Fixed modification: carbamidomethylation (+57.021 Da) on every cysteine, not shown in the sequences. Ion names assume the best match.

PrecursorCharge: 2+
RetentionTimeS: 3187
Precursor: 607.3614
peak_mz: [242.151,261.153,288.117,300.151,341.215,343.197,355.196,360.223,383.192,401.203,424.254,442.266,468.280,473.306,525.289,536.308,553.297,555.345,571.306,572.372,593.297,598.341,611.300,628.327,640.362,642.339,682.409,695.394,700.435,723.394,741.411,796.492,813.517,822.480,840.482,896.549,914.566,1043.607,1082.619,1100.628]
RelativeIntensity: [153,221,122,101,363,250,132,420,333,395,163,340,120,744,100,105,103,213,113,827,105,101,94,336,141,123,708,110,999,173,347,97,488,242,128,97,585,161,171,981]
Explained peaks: [(261.153, "y2 +NK"), (360.223, "y3 +V"), (473.306, "y4 +L"), (572.372, "y5 +V"), (700.435, "y6 +Q"), (813.517, "y7 +I"), (914.566, "y8 +T"), (1043.607, "y9 +E"), (1100.628, "y10 +G"), (300.151, "b3 +IGE"), (401.203, "b4 +T"), (642.339, "b6 +IQ"), (741.411, "b7 +V"), (343.197, "y3-NH3"), (555.345, "y5-NH3"), (796.492, "y7-NH3"), (896.549, "y8-H2O"), (1082.619, "y10-H2O"), (383.192, "b4-H2O"), (723.394, "b7-H2O"), (242.151, "int IQ"), (288.117, "int GET"), (341.215, "int IQV"), (442.266, "int TIQV")]
Peptide call: IGETIQVLVNK (very strong, 99%)
Precursor mass error: +0.4 ppm
Bond coverage: 9 of 10

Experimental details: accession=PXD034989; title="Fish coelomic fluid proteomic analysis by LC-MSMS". The protein sample was treated with trypsin for digestion. Measured on timsTOF Pro.